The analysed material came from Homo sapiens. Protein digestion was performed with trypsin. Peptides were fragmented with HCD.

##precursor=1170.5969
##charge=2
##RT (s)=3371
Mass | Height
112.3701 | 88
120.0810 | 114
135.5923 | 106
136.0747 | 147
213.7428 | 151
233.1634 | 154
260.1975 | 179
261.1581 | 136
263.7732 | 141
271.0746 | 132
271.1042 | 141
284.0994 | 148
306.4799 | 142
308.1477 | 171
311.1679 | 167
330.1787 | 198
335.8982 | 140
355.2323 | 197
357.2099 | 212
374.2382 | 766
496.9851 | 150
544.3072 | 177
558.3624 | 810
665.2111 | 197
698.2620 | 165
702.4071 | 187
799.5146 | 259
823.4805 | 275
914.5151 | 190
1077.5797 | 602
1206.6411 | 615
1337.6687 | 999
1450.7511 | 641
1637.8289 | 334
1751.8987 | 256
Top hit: LFSAGLNGEIMEYDLQALNIK picked at isotope +1
How sure: 75%
Alternative assignments: LFSAGLN[Deamidated]GEIMEYDLQALNIK, probability 15%
Protein match: U3 small nucleolar RNA-associated protein 4 homolog (UTP4, Q969X6) | Protein positions: 74-94 | Organism: Homo sapiens
Matched peaks for the first candidate: Imm-F 120.0810; Imm-Y 136.0747; a2 233.1634; y2 260.1975; b2 261.1581; b3-H2O 330.1787; y3-NH3 357.2099; y3 374.2382; y5 558.3624; y7 799.5146; y8 914.5151; y9 1077.5797; y10 1206.6411; y11 1337.6687; y12 1450.7511